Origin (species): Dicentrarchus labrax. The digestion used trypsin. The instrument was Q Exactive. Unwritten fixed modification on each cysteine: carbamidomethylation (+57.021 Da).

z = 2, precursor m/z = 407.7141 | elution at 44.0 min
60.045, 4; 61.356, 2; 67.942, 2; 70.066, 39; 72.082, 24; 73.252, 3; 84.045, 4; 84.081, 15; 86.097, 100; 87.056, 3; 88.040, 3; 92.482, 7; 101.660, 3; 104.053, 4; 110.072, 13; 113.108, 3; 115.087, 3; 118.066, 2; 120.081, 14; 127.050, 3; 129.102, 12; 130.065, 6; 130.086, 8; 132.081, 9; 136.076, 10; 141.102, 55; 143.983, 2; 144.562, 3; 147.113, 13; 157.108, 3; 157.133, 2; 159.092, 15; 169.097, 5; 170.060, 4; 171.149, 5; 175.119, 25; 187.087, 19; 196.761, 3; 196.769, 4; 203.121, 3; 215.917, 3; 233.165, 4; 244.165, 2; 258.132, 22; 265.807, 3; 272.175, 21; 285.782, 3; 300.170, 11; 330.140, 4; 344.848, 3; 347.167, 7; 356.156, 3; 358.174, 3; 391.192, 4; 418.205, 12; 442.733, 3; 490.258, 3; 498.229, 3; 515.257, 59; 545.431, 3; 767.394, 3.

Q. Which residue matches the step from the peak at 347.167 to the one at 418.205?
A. For a gap of 71.038, the match is alanine (A), with residue mass 71.037.

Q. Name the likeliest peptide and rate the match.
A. LWPAGDR
Est. probability: 90%

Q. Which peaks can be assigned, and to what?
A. 175.119 is y1; 347.167 is y3; 418.205 is y4; 515.257 is y5; 258.132 is y5++; 300.170 is b2; 157.108 is y1-H2O; 330.140 is y3-NH3; 498.229 is y5-NH3; 272.175 is a2; 141.102 is int(PA-CO); 169.097 is int(PA); 70.066 is imm P; 86.097 is imm L/I; 88.040 is imm D; 159.092 is imm W

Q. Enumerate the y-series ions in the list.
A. y1, y3, y4 and y5.

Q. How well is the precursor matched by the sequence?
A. The deviation from the calculated m/z of 407.7139 is +0.4 ppm.

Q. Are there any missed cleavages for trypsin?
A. No, none.

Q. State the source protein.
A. PurE domain-containing protein (paics, A0A8C4F1X2), residues 816 to 822.